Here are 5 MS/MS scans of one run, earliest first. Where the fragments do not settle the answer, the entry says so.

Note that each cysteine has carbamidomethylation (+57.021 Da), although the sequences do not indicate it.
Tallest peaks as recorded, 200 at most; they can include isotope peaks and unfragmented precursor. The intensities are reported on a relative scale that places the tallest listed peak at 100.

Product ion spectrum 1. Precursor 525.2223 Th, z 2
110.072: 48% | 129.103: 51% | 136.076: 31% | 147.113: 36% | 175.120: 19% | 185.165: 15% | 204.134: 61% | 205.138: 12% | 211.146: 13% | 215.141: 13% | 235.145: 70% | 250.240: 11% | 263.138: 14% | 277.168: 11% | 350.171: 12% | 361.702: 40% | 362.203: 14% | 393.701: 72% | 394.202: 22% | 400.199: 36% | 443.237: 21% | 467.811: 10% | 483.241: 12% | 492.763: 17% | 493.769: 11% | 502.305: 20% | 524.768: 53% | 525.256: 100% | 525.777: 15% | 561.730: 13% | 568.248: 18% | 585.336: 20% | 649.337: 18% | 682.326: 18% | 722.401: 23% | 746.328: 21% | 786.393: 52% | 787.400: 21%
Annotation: none
Best candidate: none found
Precursor neutral mass: 1048.430 Da

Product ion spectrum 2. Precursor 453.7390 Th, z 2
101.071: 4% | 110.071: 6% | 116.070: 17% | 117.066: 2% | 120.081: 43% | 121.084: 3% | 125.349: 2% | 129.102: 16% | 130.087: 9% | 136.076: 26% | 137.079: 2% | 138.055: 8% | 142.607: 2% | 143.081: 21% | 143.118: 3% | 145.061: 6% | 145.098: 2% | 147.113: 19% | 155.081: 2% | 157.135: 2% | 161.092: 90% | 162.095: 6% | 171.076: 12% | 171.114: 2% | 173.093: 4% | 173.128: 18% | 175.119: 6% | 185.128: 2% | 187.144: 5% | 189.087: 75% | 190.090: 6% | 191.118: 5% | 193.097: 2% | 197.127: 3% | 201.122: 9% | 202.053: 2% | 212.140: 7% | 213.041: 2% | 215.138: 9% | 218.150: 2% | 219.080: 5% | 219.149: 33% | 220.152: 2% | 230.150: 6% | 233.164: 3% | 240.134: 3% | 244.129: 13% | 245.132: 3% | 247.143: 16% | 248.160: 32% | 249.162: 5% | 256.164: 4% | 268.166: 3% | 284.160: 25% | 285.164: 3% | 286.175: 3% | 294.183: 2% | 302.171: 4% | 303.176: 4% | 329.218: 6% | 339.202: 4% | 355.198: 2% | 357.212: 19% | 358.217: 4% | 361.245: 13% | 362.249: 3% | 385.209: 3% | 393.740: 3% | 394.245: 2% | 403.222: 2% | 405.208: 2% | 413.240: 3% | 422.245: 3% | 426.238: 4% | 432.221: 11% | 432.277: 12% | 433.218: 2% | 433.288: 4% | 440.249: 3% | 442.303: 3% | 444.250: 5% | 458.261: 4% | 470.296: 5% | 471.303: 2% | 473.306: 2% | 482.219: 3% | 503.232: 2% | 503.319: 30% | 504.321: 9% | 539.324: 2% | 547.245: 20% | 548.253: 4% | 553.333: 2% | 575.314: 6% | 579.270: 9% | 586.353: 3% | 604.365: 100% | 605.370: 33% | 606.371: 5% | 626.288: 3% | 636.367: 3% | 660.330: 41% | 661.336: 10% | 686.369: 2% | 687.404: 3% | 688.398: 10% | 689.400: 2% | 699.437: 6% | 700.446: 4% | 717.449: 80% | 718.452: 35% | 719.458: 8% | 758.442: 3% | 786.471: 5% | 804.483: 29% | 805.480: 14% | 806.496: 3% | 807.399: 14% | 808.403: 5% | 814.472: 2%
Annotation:
y1 175.119
y4 432.221
y5 547.245
y6 660.330
y7 807.399
b2 247.143
y3-H2O 285.164
a2 219.149
immonium F 120.081
immonium F 13C 121.084
a2 13C 220.152
y5 13C 548.253
y6 13C 661.336
y7 13C 808.403
Best candidate: VFIDEGAR (80%) or other (20%)
Precursor neutral mass: 905.463 Da
Probably co-isolated: TSLTAAITK, 2+, precursor 453.27. Ions: y1 147.113, b2 189.087, y2 248.160, b3 302.171, y3 361.245, y4 432.277, y5 503.319, y6 604.365, y7 717.449, y8 804.483

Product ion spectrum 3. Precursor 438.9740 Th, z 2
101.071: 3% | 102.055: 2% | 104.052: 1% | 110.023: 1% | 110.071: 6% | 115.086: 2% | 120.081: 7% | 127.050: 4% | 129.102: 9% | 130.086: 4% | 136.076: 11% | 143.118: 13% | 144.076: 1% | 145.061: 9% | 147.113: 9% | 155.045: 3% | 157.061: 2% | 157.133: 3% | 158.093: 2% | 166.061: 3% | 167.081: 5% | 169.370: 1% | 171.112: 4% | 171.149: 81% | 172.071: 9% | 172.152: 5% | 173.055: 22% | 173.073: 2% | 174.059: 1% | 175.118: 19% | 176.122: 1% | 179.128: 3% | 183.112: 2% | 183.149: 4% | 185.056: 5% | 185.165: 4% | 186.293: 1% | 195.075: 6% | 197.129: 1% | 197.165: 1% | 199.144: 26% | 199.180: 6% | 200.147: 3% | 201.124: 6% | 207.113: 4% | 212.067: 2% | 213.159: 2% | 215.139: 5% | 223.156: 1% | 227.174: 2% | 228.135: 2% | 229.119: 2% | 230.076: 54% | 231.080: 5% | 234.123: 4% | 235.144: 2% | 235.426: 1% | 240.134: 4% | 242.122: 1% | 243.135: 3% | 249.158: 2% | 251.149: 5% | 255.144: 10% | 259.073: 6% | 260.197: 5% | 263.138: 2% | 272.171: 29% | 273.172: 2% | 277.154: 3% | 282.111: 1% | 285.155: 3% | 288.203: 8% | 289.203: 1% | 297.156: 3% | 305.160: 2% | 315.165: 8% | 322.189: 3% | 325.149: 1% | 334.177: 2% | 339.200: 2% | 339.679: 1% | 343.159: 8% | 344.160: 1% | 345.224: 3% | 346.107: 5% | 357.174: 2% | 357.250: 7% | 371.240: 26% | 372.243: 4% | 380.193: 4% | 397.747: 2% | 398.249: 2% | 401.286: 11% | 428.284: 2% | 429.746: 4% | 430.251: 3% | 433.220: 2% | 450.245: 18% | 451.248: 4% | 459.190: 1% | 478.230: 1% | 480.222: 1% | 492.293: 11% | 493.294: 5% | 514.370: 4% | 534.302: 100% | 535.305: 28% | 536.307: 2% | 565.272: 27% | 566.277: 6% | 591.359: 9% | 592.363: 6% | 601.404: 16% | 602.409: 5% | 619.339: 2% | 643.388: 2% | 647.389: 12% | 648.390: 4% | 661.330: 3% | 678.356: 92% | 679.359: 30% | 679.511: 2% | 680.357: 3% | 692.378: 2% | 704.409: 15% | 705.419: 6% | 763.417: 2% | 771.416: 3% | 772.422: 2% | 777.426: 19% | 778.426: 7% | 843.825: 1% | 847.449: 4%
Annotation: none
Best candidate: unassigned
Precursor neutral mass: 875.933 Da
Some peaks fit a peptide that may have been co-isolated: DGGLYVPR, 2+, precursor 438.73. Ions: b2 173.055, y1 175.118, b3 230.076, y2 272.171, b4 343.159, y3 371.240, y4 534.302, y5 647.389, y6 704.409

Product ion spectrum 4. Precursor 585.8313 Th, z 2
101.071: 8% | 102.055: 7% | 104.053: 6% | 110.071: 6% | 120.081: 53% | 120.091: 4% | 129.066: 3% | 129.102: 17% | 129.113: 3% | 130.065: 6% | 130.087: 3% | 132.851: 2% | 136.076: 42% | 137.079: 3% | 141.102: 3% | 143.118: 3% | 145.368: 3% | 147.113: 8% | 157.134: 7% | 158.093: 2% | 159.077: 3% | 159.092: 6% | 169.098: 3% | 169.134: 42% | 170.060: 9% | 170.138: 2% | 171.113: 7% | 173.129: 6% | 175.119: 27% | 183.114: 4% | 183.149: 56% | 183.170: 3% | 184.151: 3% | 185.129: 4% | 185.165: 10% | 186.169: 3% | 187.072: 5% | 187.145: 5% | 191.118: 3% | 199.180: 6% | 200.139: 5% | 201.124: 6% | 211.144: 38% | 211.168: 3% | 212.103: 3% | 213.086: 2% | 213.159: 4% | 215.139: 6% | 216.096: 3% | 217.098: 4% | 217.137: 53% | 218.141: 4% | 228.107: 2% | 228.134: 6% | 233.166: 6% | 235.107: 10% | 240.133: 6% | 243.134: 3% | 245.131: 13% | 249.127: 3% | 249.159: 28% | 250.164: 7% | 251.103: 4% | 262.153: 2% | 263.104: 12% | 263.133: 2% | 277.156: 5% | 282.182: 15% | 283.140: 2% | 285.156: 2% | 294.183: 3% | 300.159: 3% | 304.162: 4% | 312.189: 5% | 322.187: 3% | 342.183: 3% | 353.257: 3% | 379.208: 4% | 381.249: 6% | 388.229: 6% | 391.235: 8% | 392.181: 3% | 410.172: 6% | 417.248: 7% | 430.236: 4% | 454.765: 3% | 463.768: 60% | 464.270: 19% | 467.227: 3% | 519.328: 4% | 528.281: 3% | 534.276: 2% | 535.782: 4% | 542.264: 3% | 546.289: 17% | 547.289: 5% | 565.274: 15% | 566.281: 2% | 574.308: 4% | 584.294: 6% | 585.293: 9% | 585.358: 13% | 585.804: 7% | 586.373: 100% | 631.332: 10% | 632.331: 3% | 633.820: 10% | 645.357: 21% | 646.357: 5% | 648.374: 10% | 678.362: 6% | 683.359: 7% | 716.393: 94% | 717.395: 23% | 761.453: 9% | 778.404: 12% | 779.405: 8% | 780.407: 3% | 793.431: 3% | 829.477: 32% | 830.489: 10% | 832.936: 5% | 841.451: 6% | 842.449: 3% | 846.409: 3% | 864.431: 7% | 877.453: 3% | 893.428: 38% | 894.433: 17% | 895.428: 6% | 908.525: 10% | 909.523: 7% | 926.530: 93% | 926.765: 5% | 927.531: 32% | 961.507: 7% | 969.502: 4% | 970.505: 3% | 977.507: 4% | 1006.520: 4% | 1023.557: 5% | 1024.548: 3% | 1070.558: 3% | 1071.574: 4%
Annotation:
y1 175.119
y2 304.162
y3 417.248
y4 546.289
y5 645.357
y6 716.393
y7 829.477
y8 926.530
y8++ 463.768
b2 245.131
b3 342.183
y1-NH3 158.093
y4-H2O 528.281
y8-H2O 908.525
y8-H2O++ 454.765
a2 217.137
int PLA 282.182
int PLAV 381.249
immonium E 102.055
immonium M 104.053
immonium R 129.113
a2 13C 218.141
y8++ 13C 464.270
y4 13C 547.289
y5 13C 646.357
y6 13C 717.395
y8-H2O 13C 909.523
y8 13C 927.531
Best candidate: LMPLAVELER (99%)
Share of listed intensity explained: 37%; Precursor neutral mass: 1169.648 Da

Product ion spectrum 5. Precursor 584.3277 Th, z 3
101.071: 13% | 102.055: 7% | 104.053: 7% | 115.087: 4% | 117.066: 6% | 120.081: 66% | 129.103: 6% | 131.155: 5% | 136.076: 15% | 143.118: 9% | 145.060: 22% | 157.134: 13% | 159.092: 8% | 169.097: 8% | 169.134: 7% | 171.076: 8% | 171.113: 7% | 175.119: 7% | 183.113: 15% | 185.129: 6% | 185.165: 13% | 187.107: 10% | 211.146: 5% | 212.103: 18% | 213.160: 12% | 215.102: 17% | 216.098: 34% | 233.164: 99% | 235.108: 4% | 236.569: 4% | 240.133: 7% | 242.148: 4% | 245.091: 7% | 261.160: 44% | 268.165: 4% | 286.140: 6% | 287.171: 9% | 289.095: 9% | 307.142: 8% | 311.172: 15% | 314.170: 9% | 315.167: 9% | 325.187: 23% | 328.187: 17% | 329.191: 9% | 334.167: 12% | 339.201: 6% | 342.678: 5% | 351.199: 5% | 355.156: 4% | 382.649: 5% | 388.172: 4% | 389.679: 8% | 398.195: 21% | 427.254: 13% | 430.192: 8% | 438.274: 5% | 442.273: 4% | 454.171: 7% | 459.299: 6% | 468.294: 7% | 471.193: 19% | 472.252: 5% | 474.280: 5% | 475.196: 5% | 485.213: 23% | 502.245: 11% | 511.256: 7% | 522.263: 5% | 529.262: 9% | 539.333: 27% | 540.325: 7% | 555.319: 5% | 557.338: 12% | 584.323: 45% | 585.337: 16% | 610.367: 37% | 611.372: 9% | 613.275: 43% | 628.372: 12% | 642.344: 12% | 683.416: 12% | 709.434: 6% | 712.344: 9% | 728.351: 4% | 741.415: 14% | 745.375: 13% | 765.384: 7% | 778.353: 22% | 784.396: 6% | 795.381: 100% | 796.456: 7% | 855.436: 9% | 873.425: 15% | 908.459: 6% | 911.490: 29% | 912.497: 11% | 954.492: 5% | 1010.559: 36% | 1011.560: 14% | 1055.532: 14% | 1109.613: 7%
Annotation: none
Best candidate: no reliable match
Precursor neutral mass: 1749.961 Da

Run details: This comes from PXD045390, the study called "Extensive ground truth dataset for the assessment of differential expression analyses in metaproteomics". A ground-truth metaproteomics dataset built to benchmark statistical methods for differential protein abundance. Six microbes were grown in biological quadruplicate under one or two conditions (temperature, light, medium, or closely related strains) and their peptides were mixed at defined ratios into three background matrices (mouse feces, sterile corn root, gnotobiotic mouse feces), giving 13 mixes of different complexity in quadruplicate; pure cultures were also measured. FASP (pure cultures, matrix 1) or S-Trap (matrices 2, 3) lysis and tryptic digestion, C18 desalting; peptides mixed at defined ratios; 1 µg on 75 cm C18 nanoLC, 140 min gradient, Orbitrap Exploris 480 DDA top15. Proteolysis: trypsin. Mass spectrometer: Orbitrap Exploris 480. Fragmentation method: HCD.